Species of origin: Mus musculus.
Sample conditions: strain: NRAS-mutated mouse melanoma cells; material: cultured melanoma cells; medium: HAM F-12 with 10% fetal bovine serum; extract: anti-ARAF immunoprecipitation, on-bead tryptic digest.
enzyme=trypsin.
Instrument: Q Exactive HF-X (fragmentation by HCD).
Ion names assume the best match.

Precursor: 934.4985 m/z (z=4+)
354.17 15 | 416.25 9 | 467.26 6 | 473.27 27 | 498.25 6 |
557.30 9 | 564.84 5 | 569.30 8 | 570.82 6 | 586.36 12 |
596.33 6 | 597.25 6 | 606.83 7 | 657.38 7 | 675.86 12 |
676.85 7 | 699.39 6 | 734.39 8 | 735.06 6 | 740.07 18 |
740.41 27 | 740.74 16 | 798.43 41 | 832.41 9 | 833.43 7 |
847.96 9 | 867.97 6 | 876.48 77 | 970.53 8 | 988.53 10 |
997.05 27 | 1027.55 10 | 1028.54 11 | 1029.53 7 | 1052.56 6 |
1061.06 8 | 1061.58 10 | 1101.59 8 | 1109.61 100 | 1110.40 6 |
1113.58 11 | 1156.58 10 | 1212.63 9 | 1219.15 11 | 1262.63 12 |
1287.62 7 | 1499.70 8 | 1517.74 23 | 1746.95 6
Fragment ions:
- int PQQ, 354.17
- b10++, 557.30
- b11++, 606.83
- y13++, 699.39
- y21+++, 740.07
- y15++, 798.43
- b7, 832.41
- y16++, 847.96
- y17-NH3++, 867.97
- y17++, 876.48
- y19-NH3++, 988.53
- y19++, 997.05
- y20-NH3++, 1052.56
- y20++, 1061.06
- y21++, 1109.61
- b10, 1113.58
- b14, 1517.74
- y33++, 1746.95
Top hit: LEGEFKQPIAVSSMPQQIGVPTSSLTQVVHSAGRR
Confidence: probable
Elemental formula: C162H268N48O51S
Calculated monoisotopic mass: 3733.9574 Da
Mass error: +2.0 ppm
Cleavages seen: 11 of 34
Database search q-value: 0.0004
Source protein: Serine/threonine-protein kinase WNK1 (Wnk1, P83741)
Organism: Mus musculus
Probable second peptide in the scan: SAEPLANTVLASETEEEGNAQALGPTAK [z=3] - y4 416.25, y5 473.27, b5 498.25, y6 586.36, y10 970.53, y11 1027.55, y12 1156.58